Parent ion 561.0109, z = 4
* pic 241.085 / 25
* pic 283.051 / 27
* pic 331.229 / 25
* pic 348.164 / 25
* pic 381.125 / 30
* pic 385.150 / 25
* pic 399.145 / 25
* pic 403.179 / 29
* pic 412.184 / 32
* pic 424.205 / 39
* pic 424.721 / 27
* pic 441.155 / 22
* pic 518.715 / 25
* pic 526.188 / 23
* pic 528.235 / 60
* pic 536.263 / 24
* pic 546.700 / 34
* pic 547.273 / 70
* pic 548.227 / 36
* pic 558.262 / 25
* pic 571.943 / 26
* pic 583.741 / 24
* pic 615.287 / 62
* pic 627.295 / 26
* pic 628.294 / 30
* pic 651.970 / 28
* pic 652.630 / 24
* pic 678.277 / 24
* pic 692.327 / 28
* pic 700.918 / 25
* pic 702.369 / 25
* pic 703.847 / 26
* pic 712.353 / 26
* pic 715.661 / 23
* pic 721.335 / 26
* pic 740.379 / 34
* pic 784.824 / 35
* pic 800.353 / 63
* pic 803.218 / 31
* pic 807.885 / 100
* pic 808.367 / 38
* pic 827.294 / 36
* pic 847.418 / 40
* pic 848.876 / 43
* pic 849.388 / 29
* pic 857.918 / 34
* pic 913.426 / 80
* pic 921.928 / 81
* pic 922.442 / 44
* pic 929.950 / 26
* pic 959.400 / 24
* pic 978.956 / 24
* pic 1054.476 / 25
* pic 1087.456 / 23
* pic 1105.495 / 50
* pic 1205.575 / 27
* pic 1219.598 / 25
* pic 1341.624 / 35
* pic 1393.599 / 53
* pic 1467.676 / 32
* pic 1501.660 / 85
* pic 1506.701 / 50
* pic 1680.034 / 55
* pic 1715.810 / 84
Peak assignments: y5 = 547.273 | y8 +GDK = 847.418 | y8++ = 424.205 | y10 +EE = 1105.495 | y12 +HV = 1341.624 | y13 +C(cam) = 1501.660 | y14++ +I = 807.885 | y15+++ +V = 571.943 | y16++ +E = 921.928 | b5 = 528.235 | b6 +V = 627.295 | b7 +I = 740.379 | y16-NH3++ = 913.426
Best candidate: PATEEVIC(cam)HVEEGDKADVDK [good]
Elemental formula: C93H149N25O37S
Theoretical neutral mass: 2240.0267 Da
Cleavages seen: 8 of 19
Measured neutral mass: 2240.014 Da
Peptide ends: one end was not made by the enzyme
Order taken from the database: P1-E4, H9-V10, G13-K15, A16-K20

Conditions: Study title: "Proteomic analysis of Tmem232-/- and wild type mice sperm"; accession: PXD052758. Species sampled: Mus musculus. Experimental condition: material: sperm from caudal epididymis; time: 8 weeks old; multiplexed genotypes: Tmem232 knockout and wild type. The protein sample was treated with trypsin for digestion. Instrument: timsTOF Pro. Fragments with a clear isotope pattern were recalculated as singly charged ions.